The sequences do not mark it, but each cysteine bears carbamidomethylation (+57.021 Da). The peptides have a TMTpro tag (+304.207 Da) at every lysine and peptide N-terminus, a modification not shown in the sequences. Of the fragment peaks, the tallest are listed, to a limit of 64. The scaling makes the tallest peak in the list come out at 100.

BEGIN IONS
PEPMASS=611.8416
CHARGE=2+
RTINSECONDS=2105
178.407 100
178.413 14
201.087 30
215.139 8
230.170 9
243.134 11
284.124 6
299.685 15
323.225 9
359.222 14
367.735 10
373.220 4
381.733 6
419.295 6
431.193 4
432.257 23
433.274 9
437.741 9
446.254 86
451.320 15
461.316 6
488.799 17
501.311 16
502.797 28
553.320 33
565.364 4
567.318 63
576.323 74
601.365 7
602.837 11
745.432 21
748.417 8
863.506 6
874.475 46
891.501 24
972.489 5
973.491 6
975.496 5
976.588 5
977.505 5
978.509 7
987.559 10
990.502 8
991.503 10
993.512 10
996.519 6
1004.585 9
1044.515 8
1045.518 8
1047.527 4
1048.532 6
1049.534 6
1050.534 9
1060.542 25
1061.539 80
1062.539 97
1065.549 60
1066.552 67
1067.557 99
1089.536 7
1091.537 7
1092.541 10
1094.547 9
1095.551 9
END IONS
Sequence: RGPFELEA
How sure: 95%
Other contenders: n/a
Elemental formula: C49[13C]7H88N12[15N]2O16; Precursor error: +0.7 ppm; Source protein: Heat shock protein 105 kDa (HSPH1, Q92598); Location: 437-444; Species: Homo sapiens; Measured neutral mass: 1221.669 Da; Residues whose order the peaks leave open: G2-F4
Fragment assignments:
201.087 y(2)-H2O
373.220 b(4)-NH3++
381.733 b(4)++
431.193 int GPFE
437.741 b(5)-NH3++
446.254 b(5)++
461.316 b(1)
501.311 b(2)-NH3
502.797 b(6)++
567.318 b(7)++
602.837 p-H2O++
745.432 b(4)-NH3
863.506 a(5)
874.475 b(5)-NH3
891.501 b(5)
976.588 a(6)
987.559 b(6)-NH3
1004.585 b(6)

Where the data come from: The sample material stems from Homo sapiens. Protease for the digest: trypsin. Instrument = Orbitrap Fusion Lumos; fragmentation = HCD.